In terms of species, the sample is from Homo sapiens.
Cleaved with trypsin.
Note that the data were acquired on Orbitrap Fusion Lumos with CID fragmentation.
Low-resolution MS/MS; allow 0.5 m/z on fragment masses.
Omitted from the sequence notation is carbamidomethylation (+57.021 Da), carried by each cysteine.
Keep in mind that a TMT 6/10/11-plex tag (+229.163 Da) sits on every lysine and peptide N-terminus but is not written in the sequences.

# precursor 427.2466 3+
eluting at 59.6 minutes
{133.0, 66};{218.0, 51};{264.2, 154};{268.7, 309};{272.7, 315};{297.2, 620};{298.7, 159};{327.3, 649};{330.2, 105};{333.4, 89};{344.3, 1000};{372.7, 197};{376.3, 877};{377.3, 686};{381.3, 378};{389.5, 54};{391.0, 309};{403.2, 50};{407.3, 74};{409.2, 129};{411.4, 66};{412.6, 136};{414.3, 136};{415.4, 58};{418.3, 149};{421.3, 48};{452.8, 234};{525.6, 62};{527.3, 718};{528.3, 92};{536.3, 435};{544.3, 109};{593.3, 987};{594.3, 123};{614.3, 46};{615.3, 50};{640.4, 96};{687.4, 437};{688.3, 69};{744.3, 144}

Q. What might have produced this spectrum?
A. {"LALCGCK": "very strong, 99%"}

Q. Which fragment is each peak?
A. 344.3 [b4²⁺], 593.3 [y3], 376.3 [y1], 527.3 [b3], 297.2 [y3²⁺], 687.4 [b4], 536.3 [y2], 268.7 [y2²⁺], 452.8 [b6²⁺], 372.7 [b5²⁺], 264.2 [b3²⁺], 744.3 [b5], 414.3 [b2], 594.3 [y3 isotope], 528.3 [b3 isotope], 688.3 [b4 isotope], 421.3 [prec-H2O³⁺]

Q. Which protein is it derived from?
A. Small subunit processome component 20 homolog (UTP20, O75691), residues 613 to 619.